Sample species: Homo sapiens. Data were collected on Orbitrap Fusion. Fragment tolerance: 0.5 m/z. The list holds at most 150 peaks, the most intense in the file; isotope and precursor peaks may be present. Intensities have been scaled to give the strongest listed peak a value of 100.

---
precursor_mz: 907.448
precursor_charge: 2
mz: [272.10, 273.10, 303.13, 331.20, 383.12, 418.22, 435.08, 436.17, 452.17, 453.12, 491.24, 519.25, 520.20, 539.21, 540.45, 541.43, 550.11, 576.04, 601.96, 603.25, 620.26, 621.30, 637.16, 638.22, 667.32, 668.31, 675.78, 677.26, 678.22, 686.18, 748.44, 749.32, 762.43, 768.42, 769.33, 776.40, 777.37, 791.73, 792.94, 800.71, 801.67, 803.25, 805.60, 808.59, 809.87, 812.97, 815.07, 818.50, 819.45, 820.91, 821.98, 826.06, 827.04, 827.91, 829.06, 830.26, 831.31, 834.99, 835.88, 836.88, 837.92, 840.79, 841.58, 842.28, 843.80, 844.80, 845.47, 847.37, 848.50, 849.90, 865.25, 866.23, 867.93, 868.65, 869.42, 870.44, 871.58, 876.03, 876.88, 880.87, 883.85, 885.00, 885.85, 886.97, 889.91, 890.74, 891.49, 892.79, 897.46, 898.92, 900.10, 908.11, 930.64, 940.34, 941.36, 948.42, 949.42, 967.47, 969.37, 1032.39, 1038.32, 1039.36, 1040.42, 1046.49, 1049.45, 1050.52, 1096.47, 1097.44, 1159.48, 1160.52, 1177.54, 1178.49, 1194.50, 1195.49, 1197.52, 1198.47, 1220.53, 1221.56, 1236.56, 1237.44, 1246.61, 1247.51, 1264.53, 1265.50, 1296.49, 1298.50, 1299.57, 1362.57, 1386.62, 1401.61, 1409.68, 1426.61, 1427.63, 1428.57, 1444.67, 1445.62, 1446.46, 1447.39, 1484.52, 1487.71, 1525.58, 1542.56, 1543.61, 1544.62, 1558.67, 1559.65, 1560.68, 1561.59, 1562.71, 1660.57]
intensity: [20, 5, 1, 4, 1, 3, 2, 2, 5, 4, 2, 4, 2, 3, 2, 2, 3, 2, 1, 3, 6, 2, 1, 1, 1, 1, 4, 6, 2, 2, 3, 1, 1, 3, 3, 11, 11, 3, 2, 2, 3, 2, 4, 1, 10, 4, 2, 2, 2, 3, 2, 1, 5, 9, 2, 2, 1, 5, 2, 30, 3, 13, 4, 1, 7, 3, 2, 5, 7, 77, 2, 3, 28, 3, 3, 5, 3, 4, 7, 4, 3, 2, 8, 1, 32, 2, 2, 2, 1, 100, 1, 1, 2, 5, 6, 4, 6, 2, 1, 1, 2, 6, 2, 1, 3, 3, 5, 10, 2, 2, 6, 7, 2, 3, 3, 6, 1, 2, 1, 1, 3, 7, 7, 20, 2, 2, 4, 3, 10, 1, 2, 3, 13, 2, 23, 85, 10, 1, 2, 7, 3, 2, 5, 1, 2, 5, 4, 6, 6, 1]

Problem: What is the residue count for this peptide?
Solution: Its length is 15 residues.

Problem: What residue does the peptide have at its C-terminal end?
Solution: Residue: arginine (R).

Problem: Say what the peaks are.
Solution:
  1444.67 b13-H3PO4
  272.10 y2
  776.40 b6
  1247.51 b11-NH3
  1264.53 b11
  677.26 b5
  1039.36 y10-H3PO4
  949.42 y8-H2O
  940.34 y9-H3PO4
  452.17 y4-H3PO4
  1096.47 y11-H3PO4
  847.37 b7
  948.42 b8
  519.25 b3
  331.20 b1
  768.42 y7-H3PO4
  1197.52 y12-H3PO4
  1525.58 b13-NH3
  418.22 b2
  1246.61 b11-H2O
  550.11 y4
  539.21 y5-H3PO4
  1049.45 b9
  866.23 y7
  1160.52 b10-NH3
  678.22 b5 M+1
  1040.42 y10-H3PO4 M+1
  667.32 y6-H3PO4

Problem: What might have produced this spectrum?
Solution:
#1 (+229.16)-TSTTGVATTQSPT(+79.97)PR, 99%

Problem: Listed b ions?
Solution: b1, b2, b3, b5, b6, b7, b8, b9 and b11.

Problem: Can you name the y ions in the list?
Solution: y2, y4 and y7.